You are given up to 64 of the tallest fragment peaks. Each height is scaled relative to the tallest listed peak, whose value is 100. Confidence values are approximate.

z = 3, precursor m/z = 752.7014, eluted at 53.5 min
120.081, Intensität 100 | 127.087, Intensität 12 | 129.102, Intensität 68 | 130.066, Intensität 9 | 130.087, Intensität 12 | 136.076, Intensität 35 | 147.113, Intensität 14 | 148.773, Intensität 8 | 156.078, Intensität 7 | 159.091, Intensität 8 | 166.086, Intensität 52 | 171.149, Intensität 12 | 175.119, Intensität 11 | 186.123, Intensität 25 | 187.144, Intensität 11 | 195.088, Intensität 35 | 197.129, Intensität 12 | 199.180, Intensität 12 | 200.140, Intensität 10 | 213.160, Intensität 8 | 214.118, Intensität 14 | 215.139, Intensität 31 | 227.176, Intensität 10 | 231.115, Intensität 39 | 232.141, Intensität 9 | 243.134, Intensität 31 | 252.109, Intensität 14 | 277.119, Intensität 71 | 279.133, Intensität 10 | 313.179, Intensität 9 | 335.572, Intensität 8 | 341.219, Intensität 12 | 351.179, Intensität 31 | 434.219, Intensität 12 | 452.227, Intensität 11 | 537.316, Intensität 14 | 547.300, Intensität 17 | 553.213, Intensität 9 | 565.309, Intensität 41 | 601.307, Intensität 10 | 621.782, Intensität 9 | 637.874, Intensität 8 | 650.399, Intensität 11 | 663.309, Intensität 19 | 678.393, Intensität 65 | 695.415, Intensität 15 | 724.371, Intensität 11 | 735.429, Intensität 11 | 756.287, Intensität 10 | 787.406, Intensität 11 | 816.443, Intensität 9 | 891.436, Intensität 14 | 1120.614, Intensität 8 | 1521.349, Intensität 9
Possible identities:
1) HGGVTLIKGPSGNDGGNSAEIEF, 0.90
Elemental formula: C96H150N28O35; Theoretical neutral mass: 2255.0818 Da; Explained intensity: 59%; Backbone bonds with an ion: 8 of 22; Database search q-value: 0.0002; Neutral mass: 2255.082 Da
Marked peaks:
- 166.086: y1
- 195.088: b2
- 252.109: b3
- 351.179: b4
- 452.227: b5
- 565.309: b6
- 678.393: b7
- 724.371: b16^2+
- 277.119: y2-H2O
- 434.219: b5-H2O
- 547.300: b6-H2O
- 537.316: a6
- 650.399: a7
- 186.123: internal KG
- 187.144: internal TL-CO
- 197.129: internal TL-H2O
- 199.180: internal LI-CO
- 214.118: internal GGV
- 215.139: internal TL
- 227.176: internal LI
- 243.134: internal EI
- 120.081: Imm-F

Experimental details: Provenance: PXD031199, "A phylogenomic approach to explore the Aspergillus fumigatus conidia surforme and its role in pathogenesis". Conditions of this sample: material: conidial surface peptides (trypsin shaving); medium: potato dextrose agar. The digestion used trypsin. Acquisition was done on Q Exactive HF.